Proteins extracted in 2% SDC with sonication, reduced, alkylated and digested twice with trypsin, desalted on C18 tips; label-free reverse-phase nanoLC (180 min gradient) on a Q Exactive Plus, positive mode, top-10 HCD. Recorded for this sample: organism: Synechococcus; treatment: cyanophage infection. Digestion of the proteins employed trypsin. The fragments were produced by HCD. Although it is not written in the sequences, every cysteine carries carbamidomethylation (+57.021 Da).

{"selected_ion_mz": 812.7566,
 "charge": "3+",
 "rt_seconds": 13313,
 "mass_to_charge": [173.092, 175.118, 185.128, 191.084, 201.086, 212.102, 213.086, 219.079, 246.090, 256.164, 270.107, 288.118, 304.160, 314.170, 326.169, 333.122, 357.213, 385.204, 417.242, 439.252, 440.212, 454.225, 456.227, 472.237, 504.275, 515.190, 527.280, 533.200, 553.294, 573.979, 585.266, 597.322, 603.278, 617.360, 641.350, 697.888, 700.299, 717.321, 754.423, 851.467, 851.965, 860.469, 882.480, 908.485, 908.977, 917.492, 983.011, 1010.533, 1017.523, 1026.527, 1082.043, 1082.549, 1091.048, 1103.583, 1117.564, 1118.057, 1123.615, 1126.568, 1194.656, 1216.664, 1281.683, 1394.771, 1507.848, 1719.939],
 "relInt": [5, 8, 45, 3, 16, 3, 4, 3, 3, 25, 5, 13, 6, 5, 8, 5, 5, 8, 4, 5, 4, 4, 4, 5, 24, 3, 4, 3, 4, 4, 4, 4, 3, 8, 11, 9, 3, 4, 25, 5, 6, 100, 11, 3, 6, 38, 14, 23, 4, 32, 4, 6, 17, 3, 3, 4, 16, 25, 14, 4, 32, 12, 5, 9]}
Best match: ALAESMNPDLLSAIQQHISIER
Match probability: 0.99
Monoisotopic mass: 2435.2479 Da
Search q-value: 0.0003
Precursor neutral mass: 2435.248 Da
Order not fixed by the main ion series: A1-L2, P8-D9
Peak assignments:
173.09 internal-AE-CO
175.12 y1
185.13 b2
191.08 internal-SM-CO
201.09 internal-AE
212.10 internal-NP
213.09 internal-PD
219.08 internal-SM
246.09 internal-MN
256.16 b3
270.11 internal-AES-H2O
288.12 internal-AES
304.16 y2
314.17 internal-LAE
326.17 internal-PDL
333.12 internal-SMN
357.21 a4
385.20 b4
417.24 y3
439.25 internal-PDLL
440.21 internal-NPDL
454.23 b5-H2O
472.24 b5
504.28 y4
585.27 b6-H2O
597.32 internal-PDLLSA
603.28 b6
617.36 y5
641.35 y11++
697.89 y12++
700.30 b7-NH3
717.32 b7
754.42 y6
851.47 y15-H2O++
851.97 y15-NH3++
860.47 y15++
882.48 y7
908.49 y16-H2O++
908.98 y16-NH3++
917.49 y16++
983.01 y17++
1010.53 y8
1017.52 y18-H2O++
1026.53 y18++
1082.04 y19-H2O++
1082.55 y19-H2O++ iso1
1091.05 y19++
1117.56 y20-H2O++
1118.06 y20-NH3++
1123.62 y9
1126.57 y20++
1194.66 y10
1281.68 y11
1394.77 y12
1507.85 y13
1719.94 y15